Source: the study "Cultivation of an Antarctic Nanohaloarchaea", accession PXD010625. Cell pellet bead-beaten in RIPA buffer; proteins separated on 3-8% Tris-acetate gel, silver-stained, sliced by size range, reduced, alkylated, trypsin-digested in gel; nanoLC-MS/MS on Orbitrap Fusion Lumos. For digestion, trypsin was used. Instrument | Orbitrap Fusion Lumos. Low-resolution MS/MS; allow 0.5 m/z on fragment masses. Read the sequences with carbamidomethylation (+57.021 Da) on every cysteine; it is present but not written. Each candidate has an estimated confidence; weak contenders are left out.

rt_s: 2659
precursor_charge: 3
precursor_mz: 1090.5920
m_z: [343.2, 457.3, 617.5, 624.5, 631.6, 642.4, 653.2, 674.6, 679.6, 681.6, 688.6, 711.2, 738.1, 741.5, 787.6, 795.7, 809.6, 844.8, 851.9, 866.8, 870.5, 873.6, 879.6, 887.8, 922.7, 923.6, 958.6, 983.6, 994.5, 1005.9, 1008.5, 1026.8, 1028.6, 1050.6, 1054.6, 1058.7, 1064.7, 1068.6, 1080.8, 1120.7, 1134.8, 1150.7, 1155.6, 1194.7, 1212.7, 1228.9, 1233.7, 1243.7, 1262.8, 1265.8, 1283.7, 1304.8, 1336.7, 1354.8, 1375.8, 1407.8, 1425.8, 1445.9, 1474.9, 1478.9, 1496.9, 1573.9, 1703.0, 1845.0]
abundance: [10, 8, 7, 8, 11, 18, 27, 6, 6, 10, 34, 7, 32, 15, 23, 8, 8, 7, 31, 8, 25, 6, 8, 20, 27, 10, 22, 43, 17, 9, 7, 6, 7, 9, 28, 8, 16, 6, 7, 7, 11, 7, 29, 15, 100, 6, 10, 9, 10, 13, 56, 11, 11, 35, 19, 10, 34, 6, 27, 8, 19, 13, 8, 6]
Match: IINSRPGIAPDVAAVVEAAAAAGTAIEVNANPAR
Probability: 0.99
Molecular formula: C141H237N43O46; Theoretical neutral mass: 3268.7528 Da; Precursor mass error: +0.4 ppm; Bond coverage: 22 of 33
Assigned peaks: 343.2: y3; 457.3: y4; 617.5: b12++; 642.4: y6; 653.2: b13++; 681.6: b6; 688.6: b14++; 738.1: b15++; 741.5: y7; 787.6: b16++; 851.9: b17++; 870.5: y8; 887.8: b18++; 922.7: b9; 923.6: b9 iso1; 958.6: b20++; 983.6: y9; 994.5: b21++; 1054.6: y10; 1068.6: y23++; 1134.8: b11; 1155.6: y11; 1194.7: y12-H2O; 1212.7: y12; 1233.7: b12; 1283.7: y13; 1304.8: b13; 1336.7: y14-H2O; 1354.8: y14; 1375.8: b14; 1425.8: y15; 1474.9: b15; 1478.9: y16-H2O; 1496.9: y16; 1573.9: b16; 1703.0: b17; 1845.0: b19